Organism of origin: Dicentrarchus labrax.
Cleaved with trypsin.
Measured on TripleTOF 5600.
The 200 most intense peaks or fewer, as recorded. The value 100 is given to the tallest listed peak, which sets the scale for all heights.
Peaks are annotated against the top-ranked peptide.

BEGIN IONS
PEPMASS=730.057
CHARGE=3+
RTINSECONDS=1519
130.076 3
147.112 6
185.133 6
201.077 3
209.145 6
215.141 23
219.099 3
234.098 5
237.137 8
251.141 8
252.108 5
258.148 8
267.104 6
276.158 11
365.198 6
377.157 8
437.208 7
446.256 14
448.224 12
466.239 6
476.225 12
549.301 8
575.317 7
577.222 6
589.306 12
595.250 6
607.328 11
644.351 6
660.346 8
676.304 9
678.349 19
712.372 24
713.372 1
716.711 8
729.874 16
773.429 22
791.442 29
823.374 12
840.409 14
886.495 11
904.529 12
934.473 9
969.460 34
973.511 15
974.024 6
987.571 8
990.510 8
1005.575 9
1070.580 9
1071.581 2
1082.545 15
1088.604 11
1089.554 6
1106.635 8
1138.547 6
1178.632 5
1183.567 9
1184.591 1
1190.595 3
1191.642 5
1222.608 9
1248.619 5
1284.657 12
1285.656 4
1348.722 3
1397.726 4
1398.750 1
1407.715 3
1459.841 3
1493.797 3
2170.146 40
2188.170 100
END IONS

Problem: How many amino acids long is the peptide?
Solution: 20 residues in total.

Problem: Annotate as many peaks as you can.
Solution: 147.11 y1, 215.14 a2, 252.11 int(GGH), 258.15 y2-H2O, 276.16 y2, 446.26 y4, 476.23 b5-H2O, 589.31 b6-H2O, 607.33 b6, 660.35 b7-H2O, 678.35 b7, 712.37 y6, 713.37 y6 M+1, 773.43 b8-H2O, 791.44 b8, 840.41 y7, 904.53 b9, 969.46 y8, 973.51 y18^2, 987.57 b10-H2O, 1005.58 b10, 1082.55 y9, 1088.60 b11-H2O, 1106.64 b11, 1284.66 y11, 1285.66 y11 M+1, 1348.72 b13, 1397.73 y12, 1493.80 y13-NH3, 2188.17 parent

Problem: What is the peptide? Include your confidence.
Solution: EIGGHLAILTTIEQHEAVEK, very strong

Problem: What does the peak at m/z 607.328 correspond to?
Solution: Ion: b6. m/z: 607.328. Corresponds to the first 6 residues (EIGGHL), charge 1+.

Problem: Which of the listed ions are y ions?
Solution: y1, y2, y4, y6, y7, y8, y9, y11, y12 and y18.

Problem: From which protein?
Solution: C-type lectin domain-containing protein (LOC127366840, A0A8C4DX03), residues 106 to 125.